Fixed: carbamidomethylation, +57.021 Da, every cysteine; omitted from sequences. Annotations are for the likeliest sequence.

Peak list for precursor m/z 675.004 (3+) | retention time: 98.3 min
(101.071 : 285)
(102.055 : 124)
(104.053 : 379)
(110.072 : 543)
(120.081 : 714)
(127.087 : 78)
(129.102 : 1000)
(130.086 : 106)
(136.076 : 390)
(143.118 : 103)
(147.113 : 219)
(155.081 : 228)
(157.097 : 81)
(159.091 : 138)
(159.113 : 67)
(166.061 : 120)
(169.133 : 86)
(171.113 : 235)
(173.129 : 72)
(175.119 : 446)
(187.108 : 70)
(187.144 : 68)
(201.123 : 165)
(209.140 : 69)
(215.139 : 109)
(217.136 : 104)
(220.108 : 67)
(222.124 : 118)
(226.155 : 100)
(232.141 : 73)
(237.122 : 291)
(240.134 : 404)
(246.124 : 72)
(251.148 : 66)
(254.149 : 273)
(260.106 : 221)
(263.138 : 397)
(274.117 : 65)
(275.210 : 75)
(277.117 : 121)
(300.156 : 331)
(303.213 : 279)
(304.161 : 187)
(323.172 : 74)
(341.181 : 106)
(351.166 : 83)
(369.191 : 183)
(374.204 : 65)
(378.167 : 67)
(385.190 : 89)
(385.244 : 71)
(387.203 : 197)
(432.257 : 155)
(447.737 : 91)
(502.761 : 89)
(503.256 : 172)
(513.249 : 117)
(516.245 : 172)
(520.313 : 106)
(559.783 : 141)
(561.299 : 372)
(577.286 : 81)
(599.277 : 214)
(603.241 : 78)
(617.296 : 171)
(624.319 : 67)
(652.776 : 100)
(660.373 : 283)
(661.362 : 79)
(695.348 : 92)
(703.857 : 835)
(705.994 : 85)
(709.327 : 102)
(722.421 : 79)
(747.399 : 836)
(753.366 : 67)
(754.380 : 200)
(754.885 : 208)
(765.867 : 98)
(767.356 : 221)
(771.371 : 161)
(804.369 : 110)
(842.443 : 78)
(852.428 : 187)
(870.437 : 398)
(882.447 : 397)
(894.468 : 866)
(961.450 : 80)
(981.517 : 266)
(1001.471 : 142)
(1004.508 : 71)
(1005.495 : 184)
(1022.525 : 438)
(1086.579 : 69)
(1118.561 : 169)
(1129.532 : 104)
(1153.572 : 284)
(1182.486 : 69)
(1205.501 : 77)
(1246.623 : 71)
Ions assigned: 101.071 (imm(Q)); 102.055 (imm(E)); 104.053 (imm(M)); 120.081 (imm(F)); 127.087 (internal PG-CO); 129.102 (internal GV-CO); 155.081 (internal PG); 157.097 (internal GV); 159.113 (internal SV-CO); 175.119 (y1); 187.108 (internal SV); 222.124 (b2-H2O); 240.134 (b2); 254.149 (internal PGV); 260.106 (internal MQ); 277.117 (internal FE); 303.213 (y2); 369.191 (b3-H2O); 374.204 (y6(2+)); 378.167 (internal FET); 385.190 (internal PGVM); 387.203 (b3); 432.257 (y3); 447.737 (y7(2+)); 502.761 (y8-H2O(2+)); 503.256 (y8-NH3(2+)); 513.249 (internal PGVMQ); 516.245 (b4); 561.299 (y4); 577.286 (y9(2+)); 599.277 (b5-H2O); 617.296 (b5); 660.373 (y5); 695.348 (y12-NH3(2+)); 703.857 (y12(2+)); 747.399 (y6); 754.380 (y13(2+)); 754.885 (y13(2+) isotope); 771.371 (b7); 842.443 (a8); 852.428 (b8-H2O); 870.437 (b8); 894.468 (y7); 1001.471 (b9); 1004.508 (y8-H2O); 1005.495 (y8-NH3); 1022.525 (y8); 1129.532 (b10); 1153.572 (y9)
Call: [Gln->pyro-Glu]-QKFETPGVMQFSVEEKR (prob. 99%)
Species: Mus musculus
Measured neutral mass: 2021.990 Da
Stretches of unproven order: Q1-K2, P6-G7

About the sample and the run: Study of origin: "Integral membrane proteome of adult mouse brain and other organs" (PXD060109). The analysed material came from Mus musculus. Conditions of this sample: genotype: wild type; material: forebrain; extract: integral membrane fraction (carbonate-extracted); time: adult. The enzyme used for digestion was trypsin.